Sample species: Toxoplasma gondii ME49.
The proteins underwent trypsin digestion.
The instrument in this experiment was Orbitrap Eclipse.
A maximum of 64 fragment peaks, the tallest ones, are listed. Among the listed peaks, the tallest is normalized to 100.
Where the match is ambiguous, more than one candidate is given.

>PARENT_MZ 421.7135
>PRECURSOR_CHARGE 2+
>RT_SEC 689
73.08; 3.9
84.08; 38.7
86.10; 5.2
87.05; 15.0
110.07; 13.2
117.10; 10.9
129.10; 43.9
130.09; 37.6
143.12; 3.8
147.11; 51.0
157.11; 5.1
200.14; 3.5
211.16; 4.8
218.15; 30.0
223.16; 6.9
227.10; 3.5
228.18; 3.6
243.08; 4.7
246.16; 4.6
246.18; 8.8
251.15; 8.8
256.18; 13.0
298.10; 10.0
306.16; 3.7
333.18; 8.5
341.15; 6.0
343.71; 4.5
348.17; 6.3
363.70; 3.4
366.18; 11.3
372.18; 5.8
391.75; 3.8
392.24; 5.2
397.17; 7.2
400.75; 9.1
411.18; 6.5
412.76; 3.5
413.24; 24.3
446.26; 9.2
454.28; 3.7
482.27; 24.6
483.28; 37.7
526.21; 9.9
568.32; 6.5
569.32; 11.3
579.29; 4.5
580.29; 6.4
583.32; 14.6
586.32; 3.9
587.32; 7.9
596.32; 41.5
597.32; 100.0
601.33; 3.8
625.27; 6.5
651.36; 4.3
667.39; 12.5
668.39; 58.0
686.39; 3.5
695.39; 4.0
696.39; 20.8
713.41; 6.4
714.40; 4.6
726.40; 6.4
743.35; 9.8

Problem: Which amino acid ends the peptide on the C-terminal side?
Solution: K, lysine.

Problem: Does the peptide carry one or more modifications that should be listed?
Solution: Yes, list carbamidomethylation on C2.

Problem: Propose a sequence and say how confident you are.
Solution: VC[Carbamidomethyl]HIDAK (prob. 0.99)

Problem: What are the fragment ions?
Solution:
y1	147.11
y2	218.15
y3	333.18
y4	446.26
y5	583.32
y6	743.35
y6^2	372.18
b3	397.17
b5	625.27
y1-H2O	129.10
y1-NH3	130.09
y2-H2O	200.14
int. HID	366.18
int. C[Carbamidomethyl]HI	411.18
int. C[Carbamidomethyl]HID	526.21
K-NH3 immonium	84.08
L/I immonium	86.10
H immonium	110.07
Probably mixed in: RVPENVK (2+, m/z 421.25): y2 246.18, b2 256.18, b4 482.27, y5 586.32, b5 596.32, b6 695.39